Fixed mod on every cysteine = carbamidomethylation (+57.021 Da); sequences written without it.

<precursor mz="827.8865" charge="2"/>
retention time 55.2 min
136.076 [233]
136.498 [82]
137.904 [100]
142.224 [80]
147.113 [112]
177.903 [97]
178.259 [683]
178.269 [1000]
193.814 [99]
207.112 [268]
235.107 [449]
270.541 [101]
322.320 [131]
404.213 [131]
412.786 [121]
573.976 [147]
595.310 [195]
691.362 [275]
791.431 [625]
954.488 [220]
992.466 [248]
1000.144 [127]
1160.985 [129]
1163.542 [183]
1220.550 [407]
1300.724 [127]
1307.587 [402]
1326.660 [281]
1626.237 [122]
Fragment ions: 235.107 b2 | 1220.550 y12 | 1307.587 y13 | 691.362 y7 | 207.112 a2 | 992.466 y9 | 136.076 Imm-Y | 1163.542 y11 | 404.213 y4 | 147.113 y1
What it could be:
1. YALSGGNWDSISDAAK (very strong)
Mods: none
Elemental formula: C72H107N19O26
Explained intensity: 38%
Cleavages seen: 8 of 15
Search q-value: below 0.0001
Protein: Ribosomal protein S6 kinase (RPS6KA2, A0A2I3LMZ3)
Observed mass: 1653.758 Da
Order not shown by the fragments: Y1-A2, G6-N7, W8-D9, S10-S12, D13-A15

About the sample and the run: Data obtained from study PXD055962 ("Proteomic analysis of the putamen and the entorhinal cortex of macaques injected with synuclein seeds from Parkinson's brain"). Experimental condition: organism: Papio (baboon). The enzyme used for digestion was trypsin. Note that the data were acquired on Orbitrap Fusion Lumos with HCD fragmentation.